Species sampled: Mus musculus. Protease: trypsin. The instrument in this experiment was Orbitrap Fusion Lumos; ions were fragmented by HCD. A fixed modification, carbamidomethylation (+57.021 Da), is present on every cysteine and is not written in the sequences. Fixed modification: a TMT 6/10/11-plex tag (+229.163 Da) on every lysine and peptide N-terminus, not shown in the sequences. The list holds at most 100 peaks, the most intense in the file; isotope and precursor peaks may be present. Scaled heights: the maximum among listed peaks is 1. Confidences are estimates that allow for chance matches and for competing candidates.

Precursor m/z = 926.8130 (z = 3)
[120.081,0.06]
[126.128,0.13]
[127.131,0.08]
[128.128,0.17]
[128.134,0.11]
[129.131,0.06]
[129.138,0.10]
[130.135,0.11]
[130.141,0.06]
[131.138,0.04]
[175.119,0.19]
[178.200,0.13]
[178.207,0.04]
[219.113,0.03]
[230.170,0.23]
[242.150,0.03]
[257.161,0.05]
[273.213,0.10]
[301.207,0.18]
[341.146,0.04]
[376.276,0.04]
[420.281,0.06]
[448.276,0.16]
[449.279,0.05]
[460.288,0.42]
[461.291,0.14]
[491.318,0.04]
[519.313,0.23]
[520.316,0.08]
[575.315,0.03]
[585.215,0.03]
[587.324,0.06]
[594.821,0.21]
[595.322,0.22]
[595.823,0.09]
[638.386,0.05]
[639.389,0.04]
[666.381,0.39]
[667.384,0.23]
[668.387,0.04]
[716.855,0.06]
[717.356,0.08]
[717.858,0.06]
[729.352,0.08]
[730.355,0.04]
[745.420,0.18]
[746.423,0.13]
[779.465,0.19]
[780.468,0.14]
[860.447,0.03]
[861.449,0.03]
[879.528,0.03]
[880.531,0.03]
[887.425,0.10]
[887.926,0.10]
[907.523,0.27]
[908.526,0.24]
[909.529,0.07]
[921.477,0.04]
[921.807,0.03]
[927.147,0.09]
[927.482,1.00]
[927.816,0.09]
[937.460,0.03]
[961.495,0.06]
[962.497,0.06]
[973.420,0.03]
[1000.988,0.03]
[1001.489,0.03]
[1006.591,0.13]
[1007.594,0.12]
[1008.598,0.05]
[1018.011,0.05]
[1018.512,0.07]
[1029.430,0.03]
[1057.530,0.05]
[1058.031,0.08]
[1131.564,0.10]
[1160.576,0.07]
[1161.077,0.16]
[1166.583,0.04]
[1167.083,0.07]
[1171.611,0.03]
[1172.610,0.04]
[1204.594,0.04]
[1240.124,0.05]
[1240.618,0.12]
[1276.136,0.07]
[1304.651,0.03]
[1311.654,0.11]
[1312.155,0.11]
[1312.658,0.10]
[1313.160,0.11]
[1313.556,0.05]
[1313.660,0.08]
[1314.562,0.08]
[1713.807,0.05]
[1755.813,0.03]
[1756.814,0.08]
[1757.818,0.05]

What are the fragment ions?
* 175.119 = y1 +R
* 460.288 = y4 +SVV
* 575.315 = y5 +D
* 745.420 = y7 +AV
* 860.447 = y8 +D
* 961.495 = y9 +T
* 594.821 = y11^2+ +AR
* 716.855 = y13^2+ +ED
* 301.207 = b1 +A
* 448.276 = b2 +F
* 519.313 = b3 +A
* 666.381 = b4 +F
* 779.465 = b5 +I
* 907.523 = b6 +Q
* 1006.591 = b7 +V
* 257.161 = y2-NH3
* 1171.611 = y11-NH3
* 1755.813 = y16-NH3
* 273.213 = a1
* 420.281 = a2
* 491.318 = a3
* 638.386 = a4
* 879.528 = a6
* 219.113 = int FA
* 242.150 = int IQ
* 341.146 = int PQD
* 585.215 = int PQDED
* 120.081 = imm(F)
* 230.170 = cleaved tag
* 126.128 = tag reporter
* 127.131 = tag reporter
* 128.128 = tag reporter
* 128.134 = tag reporter
* 129.131 = tag reporter
* 129.138 = tag reporter
* 130.135 = tag reporter
* 130.141 = tag reporter
* 131.138 = tag reporter
* 449.279 = b2 isotope
* 461.291 = y4 isotope
* 520.316 = b3 isotope
* 595.322 = y11^2+ isotope
* 595.823 = y11^2+ 2nd isotope
* 639.389 = a4 isotope
* 667.384 = b4 isotope
* 668.387 = b4 2nd isotope
* 717.356 = y13^2+ isotope
* 717.858 = y13^2+ 2nd isotope
* 746.423 = y7 isotope
* 780.468 = b5 isotope
* 861.449 = y8 isotope
* 880.531 = a6 isotope
* 908.526 = b6 isotope
* 909.529 = b6 2nd isotope
* 962.497 = y9 isotope
* 1007.594 = b7 isotope
* 1008.598 = b7 2nd isotope
* 1172.610 = y11-NH3 isotope

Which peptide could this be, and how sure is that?
AFAFIQVPQDEDARTDAVDSVVR
Est. probability: 99%

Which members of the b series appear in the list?
b1, b2, b3, b4, b5, b6 and b7.

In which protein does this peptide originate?
Staphylococcal nuclease domain-containing protein 1 (Snd1, Q78PY7), residues 797 to 819.